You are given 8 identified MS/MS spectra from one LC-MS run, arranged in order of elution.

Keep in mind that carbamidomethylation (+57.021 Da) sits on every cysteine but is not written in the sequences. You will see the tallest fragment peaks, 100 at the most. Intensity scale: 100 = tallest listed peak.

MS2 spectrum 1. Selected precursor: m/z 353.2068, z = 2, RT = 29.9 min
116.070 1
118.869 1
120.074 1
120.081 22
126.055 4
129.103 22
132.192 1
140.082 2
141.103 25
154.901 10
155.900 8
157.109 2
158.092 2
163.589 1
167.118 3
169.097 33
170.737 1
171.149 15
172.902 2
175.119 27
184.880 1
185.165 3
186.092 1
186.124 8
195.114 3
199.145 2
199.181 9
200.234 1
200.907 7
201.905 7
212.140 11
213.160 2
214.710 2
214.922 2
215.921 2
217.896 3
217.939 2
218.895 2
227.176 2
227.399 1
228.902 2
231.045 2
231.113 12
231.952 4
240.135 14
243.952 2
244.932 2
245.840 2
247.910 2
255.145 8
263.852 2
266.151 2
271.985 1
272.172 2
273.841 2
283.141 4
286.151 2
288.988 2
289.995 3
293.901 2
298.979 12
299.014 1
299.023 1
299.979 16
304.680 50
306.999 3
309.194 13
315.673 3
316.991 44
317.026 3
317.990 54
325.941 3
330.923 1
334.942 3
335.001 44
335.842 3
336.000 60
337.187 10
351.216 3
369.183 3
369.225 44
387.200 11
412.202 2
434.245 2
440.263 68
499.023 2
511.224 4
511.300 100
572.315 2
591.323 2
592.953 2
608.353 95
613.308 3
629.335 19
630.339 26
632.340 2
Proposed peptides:
* PPAAPPR (secure)
Peak labels:
- internal PA-CO, 141.103
- y1-H2O, 157.109
- y1-NH3, 158.092
- a2, 167.118
- internal PA, 169.097
- y1, 175.119
- b2, 195.114
- internal PAA, 240.135
- y2-NH3, 255.145
- b3, 266.151
- y2, 272.172
- y6^2, 304.680
- a4, 309.194
- b4, 337.187
- y3-H2O, 351.216
- y3, 369.225
- b5, 434.245
- y4, 440.263
- y5, 511.300
- y6-NH3, 591.323
- y6, 608.353

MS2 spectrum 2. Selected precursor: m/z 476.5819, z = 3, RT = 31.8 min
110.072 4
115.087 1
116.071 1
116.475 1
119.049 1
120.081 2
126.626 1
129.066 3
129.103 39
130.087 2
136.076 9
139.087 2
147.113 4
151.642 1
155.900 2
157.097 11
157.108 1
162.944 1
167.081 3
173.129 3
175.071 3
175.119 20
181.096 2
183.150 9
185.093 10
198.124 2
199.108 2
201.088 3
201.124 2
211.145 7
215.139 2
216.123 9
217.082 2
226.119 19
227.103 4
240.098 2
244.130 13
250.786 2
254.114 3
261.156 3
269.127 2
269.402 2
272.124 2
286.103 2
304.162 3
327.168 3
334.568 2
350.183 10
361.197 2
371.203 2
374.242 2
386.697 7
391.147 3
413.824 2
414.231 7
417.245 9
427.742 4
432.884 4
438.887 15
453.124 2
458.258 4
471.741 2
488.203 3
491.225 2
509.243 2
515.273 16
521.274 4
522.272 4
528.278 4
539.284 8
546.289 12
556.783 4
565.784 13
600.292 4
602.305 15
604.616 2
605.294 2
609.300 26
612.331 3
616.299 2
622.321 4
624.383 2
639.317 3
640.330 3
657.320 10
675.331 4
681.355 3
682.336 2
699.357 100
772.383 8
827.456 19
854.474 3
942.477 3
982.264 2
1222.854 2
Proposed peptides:
* LPSSTDKPSGPWR (secure)
Peak labels:
- internal PS-CO, 157.097
- y1-H2O, 157.108
- internal PS-H2O, 167.081
- internal SS, 175.071
- y1, 175.119
- a2, 183.150
- internal PS, 185.093
- b2, 211.145
- internal TD, 217.082
- internal DK, 244.130
- internal PSS-H2O, 254.114
- internal PSS, 272.124
- y6^2, 350.183
- y2, 361.197
- internal SSTD, 391.147
- y7^2, 414.231
- y12^3, 438.887
- y3, 458.258
- y8^2, 471.741
- internal PSSTD, 488.203
- y4, 515.273
- y9^2, 522.272
- y10-H2O^2, 556.783
- y10^2, 565.784
- y11-H2O^2, 600.292
- y5, 602.305
- y11^2, 609.300
- internal PSSTDK, 616.299
- y6-H2O, 681.355
- y6-NH3, 682.336
- y6, 699.357
- y7, 827.456
- y8, 942.477

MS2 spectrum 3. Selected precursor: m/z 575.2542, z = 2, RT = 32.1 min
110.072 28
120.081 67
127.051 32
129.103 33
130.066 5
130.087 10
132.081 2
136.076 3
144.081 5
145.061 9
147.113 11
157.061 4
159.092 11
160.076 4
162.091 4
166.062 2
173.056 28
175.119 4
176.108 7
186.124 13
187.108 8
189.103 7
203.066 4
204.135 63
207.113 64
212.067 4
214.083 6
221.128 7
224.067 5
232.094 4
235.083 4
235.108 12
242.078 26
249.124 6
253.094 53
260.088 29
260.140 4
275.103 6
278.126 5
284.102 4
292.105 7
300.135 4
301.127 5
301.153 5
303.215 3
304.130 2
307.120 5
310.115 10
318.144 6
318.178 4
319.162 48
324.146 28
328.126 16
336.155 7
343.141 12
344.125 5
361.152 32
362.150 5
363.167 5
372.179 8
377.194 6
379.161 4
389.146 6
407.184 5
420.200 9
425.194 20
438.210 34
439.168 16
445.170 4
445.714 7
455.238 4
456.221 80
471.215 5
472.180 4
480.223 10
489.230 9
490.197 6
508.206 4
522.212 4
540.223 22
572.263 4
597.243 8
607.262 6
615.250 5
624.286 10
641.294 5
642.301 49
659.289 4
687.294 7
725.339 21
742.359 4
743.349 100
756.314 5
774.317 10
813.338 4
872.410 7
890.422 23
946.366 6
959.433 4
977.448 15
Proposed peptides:
* GDSFTWHN[Deamidated]GK (secure)
Peak labels:
- imm H, 110.072
- imm F, 120.081
- y1-H2O, 129.103
- y1-NH3, 130.087
- a2, 145.061
- y1, 147.113
- imm W, 159.092
- b2, 173.056
- y2-H2O, 186.124
- y2-NH3, 187.108
- internal DS, 203.066
- y2, 204.135
- internal SF-CO, 207.113
- internal FT-CO, 221.128
- a3, 232.094
- internal SF, 235.108
- b3-H2O, 242.078
- internal FT, 249.124
- internal HN[Deamidated], 253.094
- b3, 260.088
- y3-H2O, 301.153
- internal HN[Deamidated]G, 310.115
- internal SFT-H2O, 318.144
- y3, 319.162
- internal WH, 324.146
- internal SFT, 336.155
- y6^2, 372.179
- b4-H2O, 389.146
- internal TWH-H2O, 407.184
- internal TWH, 425.194
- y4-H2O, 438.210
- y7^2, 445.714
- y4, 456.221
- y8-H2O^2, 480.223
- y8^2, 489.230
- b5-H2O, 490.197
- b5, 508.206
- internal TWHN[Deamidated], 540.223
- internal FTWH, 572.263
- y5, 642.301
- y6-H2O, 725.339
- y6, 743.349
- b7-H2O, 813.338
- y7-H2O, 872.410
- y7, 890.422
- b8, 946.366
- y8-H2O, 959.433
- y8, 977.448

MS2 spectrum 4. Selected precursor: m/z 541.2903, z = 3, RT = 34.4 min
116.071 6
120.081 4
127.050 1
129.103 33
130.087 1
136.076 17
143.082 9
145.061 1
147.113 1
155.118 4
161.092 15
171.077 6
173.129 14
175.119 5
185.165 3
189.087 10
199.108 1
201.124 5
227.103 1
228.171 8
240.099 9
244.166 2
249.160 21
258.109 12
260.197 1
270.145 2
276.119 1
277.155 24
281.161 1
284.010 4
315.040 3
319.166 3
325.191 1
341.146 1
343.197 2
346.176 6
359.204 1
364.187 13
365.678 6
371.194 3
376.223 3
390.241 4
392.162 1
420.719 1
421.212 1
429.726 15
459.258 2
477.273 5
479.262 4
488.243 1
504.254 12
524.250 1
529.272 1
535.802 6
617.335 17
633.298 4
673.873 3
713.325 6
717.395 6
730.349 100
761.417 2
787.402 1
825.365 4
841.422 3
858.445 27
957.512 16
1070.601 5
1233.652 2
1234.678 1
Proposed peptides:
* TSSIYLVKPENTNR (secure)
Peak labels:
- imm Y, 136.076
- a2, 161.092
- b2-H2O, 171.077
- internal SI-CO, 173.129
- y1, 175.119
- b2, 189.087
- internal PE-CO, 199.108
- internal SI, 201.124
- internal PE, 227.103
- internal VK, 228.171
- internal IY-CO, 249.160
- b3-H2O, 258.109
- b3, 276.119
- internal IY, 277.155
- internal PEN, 341.146
- internal SIY-H2O, 346.176
- internal SIY, 364.187
- y6^2, 365.678
- b4-H2O, 371.194
- internal YLV, 376.223
- internal IYL, 390.241
- y7-H2O^2, 420.719
- y7-NH3^2, 421.212
- y7^2, 429.726
- internal SIYL, 477.273
- y8^2, 479.262
- y4, 504.254
- y9^2, 535.802
- y10^2, 617.335
- y5, 633.298
- y11^2, 673.873
- y6-NH3, 713.325
- y12^2, 717.395
- y6, 730.349
- y7-NH3, 841.422
- y7, 858.445
- y8, 957.512
- y9, 1070.601
- y10, 1233.652

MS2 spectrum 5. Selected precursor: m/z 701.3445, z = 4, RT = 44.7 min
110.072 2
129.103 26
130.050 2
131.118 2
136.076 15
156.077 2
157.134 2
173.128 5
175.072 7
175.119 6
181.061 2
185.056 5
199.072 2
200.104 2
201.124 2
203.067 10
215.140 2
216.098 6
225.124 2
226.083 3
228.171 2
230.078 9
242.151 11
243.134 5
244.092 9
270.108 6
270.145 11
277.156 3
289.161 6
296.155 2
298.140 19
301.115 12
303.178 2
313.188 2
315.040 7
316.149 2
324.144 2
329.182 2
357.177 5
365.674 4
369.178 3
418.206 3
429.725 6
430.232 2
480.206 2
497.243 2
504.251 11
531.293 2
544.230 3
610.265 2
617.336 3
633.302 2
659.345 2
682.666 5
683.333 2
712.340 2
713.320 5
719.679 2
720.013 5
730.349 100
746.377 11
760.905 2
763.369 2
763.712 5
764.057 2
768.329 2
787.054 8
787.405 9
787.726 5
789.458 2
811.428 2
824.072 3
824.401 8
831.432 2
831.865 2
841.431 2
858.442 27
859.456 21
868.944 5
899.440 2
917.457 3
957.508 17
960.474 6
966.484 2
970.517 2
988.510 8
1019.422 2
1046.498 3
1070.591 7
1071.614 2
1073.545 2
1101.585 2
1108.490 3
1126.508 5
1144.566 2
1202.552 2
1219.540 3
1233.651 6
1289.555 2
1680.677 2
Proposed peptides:
* [Acetyl]-CLQALEDGHDTSSIYLVKPENTNR (probable)
Peak labels:
- imm H, 110.072
- imm Y, 136.076
- internal SI-CO, 173.128
- internal SS, 175.072
- y1, 175.119
- internal QA, 200.104
- internal SI, 201.124
- internal LE-CO, 215.140
- internal NT, 216.098
- internal LE-H2O, 225.124
- internal EN-H2O, 226.083
- internal VK, 228.171
- internal LQ, 242.151
- internal LE, 243.134
- internal EN, 244.092
- internal IY, 277.156
- y2, 289.161
- internal LQA, 313.188
- y6^2, 365.674
- y7^2, 429.725
- y4, 504.251
- y10^2, 617.336
- y5, 633.302
- y18^3, 682.666
- y6-H2O, 712.340
- y6-NH3, 713.320
- y6, 730.349
- y13^2, 760.905
- y20^3, 763.369
- y21^3, 787.054
- y14^2, 811.428
- y7, 858.442
- y15^2, 868.944
- y8, 957.508
- y9, 1070.591
- y20^2, 1144.566
- y10, 1233.651

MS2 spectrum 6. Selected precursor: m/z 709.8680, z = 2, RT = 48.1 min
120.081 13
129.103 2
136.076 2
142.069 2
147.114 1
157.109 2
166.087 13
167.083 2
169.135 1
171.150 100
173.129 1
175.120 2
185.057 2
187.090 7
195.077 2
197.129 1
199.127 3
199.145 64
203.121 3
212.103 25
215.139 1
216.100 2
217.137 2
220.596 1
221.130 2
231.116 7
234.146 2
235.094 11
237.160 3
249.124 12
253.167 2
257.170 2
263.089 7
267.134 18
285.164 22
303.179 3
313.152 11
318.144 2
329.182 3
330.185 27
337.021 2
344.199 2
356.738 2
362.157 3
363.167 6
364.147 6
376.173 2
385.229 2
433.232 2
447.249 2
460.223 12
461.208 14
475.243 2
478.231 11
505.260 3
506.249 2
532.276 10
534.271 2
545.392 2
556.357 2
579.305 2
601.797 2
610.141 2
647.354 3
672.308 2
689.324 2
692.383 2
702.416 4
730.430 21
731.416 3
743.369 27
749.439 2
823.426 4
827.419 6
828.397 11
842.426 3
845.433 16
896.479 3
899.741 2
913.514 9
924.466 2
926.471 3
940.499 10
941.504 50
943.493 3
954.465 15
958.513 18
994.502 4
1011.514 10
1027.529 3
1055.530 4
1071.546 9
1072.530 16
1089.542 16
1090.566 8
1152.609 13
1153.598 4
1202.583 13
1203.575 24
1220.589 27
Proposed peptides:
* VVMMIRPNPNTF (secure)
Peak labels:
- imm F, 120.081
- y1, 166.087
- a2, 171.150
- b2, 199.145
- internal VM-CO, 203.121
- internal PN, 212.103
- internal NT, 216.100
- internal VM, 231.116
- internal MM-CO, 235.094
- y2-H2O, 249.124
- internal MM, 263.089
- y2, 267.134
- internal PNT, 313.152
- b3, 330.185
- internal VMM, 362.157
- y3-H2O, 363.167
- y3-NH3, 364.147
- internal MMI, 376.173
- y4-H2O, 460.223
- y4-NH3, 461.208
- internal VMMI, 475.243
- y4, 478.231
- internal MMIR, 532.276
- y10-H2O^2, 601.797
- y6-NH3, 672.308
- y6, 689.324
- y7-H2O, 827.419
- y7-NH3, 828.397
- y7, 845.433
- a8, 913.514
- y8-H2O, 940.499
- b8, 941.504
- y8, 958.513
- y9-H2O, 1071.546
- y9-NH3, 1072.530
- y9, 1089.542
- b10, 1152.609
- y10-H2O, 1202.583
- y10-NH3, 1203.575
- y10, 1220.589

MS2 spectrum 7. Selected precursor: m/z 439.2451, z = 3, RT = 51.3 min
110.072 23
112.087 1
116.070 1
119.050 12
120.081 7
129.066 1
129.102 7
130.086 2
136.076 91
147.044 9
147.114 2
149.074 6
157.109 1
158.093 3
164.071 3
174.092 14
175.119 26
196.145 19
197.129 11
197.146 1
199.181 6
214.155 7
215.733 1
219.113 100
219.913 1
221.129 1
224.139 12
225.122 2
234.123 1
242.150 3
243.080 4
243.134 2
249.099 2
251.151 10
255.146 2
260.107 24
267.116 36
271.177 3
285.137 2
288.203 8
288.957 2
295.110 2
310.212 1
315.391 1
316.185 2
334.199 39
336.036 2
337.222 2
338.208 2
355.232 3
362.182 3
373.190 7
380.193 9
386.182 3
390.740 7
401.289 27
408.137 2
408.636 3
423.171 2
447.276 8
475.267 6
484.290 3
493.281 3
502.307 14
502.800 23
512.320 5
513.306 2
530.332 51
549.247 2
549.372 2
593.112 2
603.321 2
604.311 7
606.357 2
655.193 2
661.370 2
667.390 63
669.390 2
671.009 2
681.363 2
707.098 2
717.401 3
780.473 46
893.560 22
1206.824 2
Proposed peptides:
* YMQLLHEIIR (secure)
Peak labels:
- imm H, 110.072
- imm R-NH3, 112.087
- imm Y, 136.076
- y1-H2O, 157.109
- y1-NH3, 158.093
- y1, 175.119
- internal QL-CO, 214.155
- internal EI-H2O, 225.122
- internal QL, 242.150
- internal EI, 243.134
- internal LH, 251.151
- internal MQ, 260.107
- a2, 267.116
- y2-NH3, 271.177
- y2, 288.203
- b2, 295.110
- y5^2, 334.199
- internal QLL, 355.232
- internal LHE-H2O, 362.182
- internal MQL, 373.190
- internal LHE, 380.193
- y6^2, 390.740
- y3, 401.289
- b3, 423.171
- internal LLHE, 493.281
- y8-H2O^2, 502.307
- y8-NH3^2, 502.800
- y4-H2O, 512.320
- y4-NH3, 513.306
- y4, 530.332
- y5, 667.390
- y6, 780.473
- y7, 893.560

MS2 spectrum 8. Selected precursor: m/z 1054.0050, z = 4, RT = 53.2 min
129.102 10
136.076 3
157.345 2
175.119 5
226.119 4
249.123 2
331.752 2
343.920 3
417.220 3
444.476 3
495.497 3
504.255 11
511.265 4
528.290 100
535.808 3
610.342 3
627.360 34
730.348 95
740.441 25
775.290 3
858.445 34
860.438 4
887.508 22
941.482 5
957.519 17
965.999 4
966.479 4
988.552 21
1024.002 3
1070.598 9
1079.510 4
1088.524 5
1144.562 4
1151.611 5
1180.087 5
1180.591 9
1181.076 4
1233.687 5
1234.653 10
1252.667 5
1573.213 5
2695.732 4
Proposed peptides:
* [Acetyl]-PSSTDKPSGPWRDCLQALEDGHDTSSIYLVKPENTNR (probable)
Peak labels:
- imm Y, 136.076
- y1, 175.119
- y4, 504.255
- y9^2, 535.808
- y6, 730.348
- y7, 858.445
- y15-NH3^2, 860.438
- y8, 957.519
- y17^2, 965.999
- y9, 1070.598
- y19-NH3^2, 1079.510
- y20^2, 1144.562
- y21^2, 1180.087
- y21^2 13C, 1180.591

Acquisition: The biological material was derived from Homo sapiens. Dissociation method: HCD.